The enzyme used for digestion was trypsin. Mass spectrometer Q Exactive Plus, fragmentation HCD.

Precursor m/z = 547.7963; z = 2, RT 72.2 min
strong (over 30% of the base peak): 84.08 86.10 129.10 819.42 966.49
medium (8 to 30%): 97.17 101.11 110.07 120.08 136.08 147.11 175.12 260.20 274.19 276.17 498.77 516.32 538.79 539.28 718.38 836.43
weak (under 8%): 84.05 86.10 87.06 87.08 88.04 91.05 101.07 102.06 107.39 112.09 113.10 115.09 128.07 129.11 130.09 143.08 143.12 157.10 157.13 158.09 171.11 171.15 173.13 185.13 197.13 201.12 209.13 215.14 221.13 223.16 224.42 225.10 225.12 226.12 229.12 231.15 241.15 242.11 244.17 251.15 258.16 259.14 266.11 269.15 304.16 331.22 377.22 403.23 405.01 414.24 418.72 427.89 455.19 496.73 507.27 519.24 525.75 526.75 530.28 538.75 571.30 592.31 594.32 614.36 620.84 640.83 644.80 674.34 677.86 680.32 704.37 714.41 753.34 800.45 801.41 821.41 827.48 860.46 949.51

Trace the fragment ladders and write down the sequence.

The neutral mass is 1093.578 Da for the 2+ precursor at m/z 547.7963.

With water plus a proton (19.018) as the starting point, the y ladder from the C-terminus reads:
y1 175.12: +156.10 = R
y2 274.19: +99.07 = V
y3 403.23: +129.04 = E
y4 516.32: +113.09 = L/I
y6 718.38: +202.06 = possibly A + M, or D + S
y7 819.42: +101.04 = T
y8 966.49: +147.07 = F
Step from the last y ion to MH+: 128.10 = K

For the b series, read from the N-terminus and start from a proton (1.007):
b2 276.17: +275.16 = possibly F + K
b3 377.22: +101.05 = T
b 821.41: +444.19 = a gap (residues unknown)
MH+ minus water minus the last b ion: 255.16 = possibly R + V

Result: KFT(202.06 Da)LEVR, incomplete where a mass is shown. I and L are not distinguished.

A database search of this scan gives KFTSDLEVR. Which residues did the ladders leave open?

202.06 Da is SD, whose residues add up to 202.059.
Peptide mass: 1093.577 Da (calculated).

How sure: 99%
Ion assignments: 84.08 K-NH3 immonium, 86.10 L/I immonium, 819.42 y7, 966.49 y8, 274.19 y2, 175.12 y1, 539.28 precursor-NH3(2+), 718.38 y6, 120.08 F immonium, 538.79 precursor-H2O(2+), 516.32 y4, 276.17 b2, 101.11 a1, 84.05 E-H2O immonium, 102.06 E immonium, 258.16 b2-H2O, 821.41 b7, 259.14 b2-NH3, 801.41 y7-H2O, 112.09 R-NH3 immonium, 88.04 D immonium, 377.22 b3, 158.09 y1-NH3, 403.23 y3